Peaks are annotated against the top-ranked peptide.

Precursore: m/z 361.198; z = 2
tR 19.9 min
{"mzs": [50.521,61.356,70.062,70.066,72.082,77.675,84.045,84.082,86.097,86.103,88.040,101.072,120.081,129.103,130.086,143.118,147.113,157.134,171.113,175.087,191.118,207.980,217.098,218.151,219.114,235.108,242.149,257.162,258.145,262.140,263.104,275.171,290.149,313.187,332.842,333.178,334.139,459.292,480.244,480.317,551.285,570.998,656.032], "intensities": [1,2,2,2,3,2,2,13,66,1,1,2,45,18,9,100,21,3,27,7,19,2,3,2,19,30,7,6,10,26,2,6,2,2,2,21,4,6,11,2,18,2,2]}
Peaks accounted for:
147.113	y1 +K
262.140	y2 +D
333.178	y3 +A
480.244	y4 +F
551.285	y5 +A
171.113	b2 +GL
242.149	b3 +A
129.103	y1-H2O
130.086	y1-NH3
143.118	a2
191.118	int(AF-CO)
219.114	int(AF)
290.149	int(AFA)
334.139	int(FAD)
84.082	imm(K-NH3)
86.097	imm(L/I)
88.040	imm(D)
120.081	imm(F)
Possible sequences:
  GLAFADK | 0.98
Molecular formula: C33H52N8O10; Monoisotopic mass: 720.3806 Da; Share of listed intensity explained: 80%; Cleavages seen: 5 of 6; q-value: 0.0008; Protein: 3-hydroxybutyryl-CoA dehydrogenase (SMACR_07053, A0A8S8ZZ37); Location: 68-74; Species: Sordaria macrospora

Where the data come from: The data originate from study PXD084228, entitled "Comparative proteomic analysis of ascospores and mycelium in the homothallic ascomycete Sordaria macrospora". This sample is of Sordaria macrospora origin. Recorded for this sample: genotype: wild type; medium: SWG medium. Protease: trypsin. Tandem mass spectra were obtained on Q Exactive HF by means of HCD fragmentation.